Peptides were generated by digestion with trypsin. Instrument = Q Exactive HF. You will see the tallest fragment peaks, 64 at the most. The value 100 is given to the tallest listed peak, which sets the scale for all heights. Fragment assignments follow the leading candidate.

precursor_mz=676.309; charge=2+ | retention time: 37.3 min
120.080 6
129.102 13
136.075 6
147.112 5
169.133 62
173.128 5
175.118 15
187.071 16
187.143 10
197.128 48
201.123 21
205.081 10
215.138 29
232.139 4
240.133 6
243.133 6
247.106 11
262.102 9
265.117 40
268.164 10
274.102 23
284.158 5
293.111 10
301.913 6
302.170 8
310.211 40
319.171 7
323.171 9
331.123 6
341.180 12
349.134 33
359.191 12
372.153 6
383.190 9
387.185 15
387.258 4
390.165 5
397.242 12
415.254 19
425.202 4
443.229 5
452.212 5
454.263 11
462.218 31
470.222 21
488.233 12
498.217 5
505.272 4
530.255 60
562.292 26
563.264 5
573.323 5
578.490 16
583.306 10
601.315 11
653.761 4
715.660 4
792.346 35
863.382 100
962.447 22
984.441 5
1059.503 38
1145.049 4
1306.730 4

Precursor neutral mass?
M = (m/z − 1.00728) × 2 = 1350.603 Da.

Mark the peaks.
- y1 +R, 175.118
- y2 +G, 232.139
- y3 +S, 319.171
- y5 +SV, 505.272
- y6 +G, 562.292
- y8 +DN[+0.9840], 792.346
- y9 +A, 863.382
- y10 +V, 962.447
- y11 +P, 1059.503
- y11++, 530.255
- b2 +EY, 293.111
- b3 +P, 390.165
- b3-H2O, 372.153
- a2, 265.117
- internal-PVA, 268.164
- internal-PVAD, 383.190
- internal-PVADN[+0.9840], 498.217
- immonium Y, 136.075

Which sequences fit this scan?
EYPVADN[+0.9840]GSVSGR, very high

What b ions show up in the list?
b2 and b3.

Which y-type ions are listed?
y1, y2, y3, y5, y6, y8, y9, y10 and y11.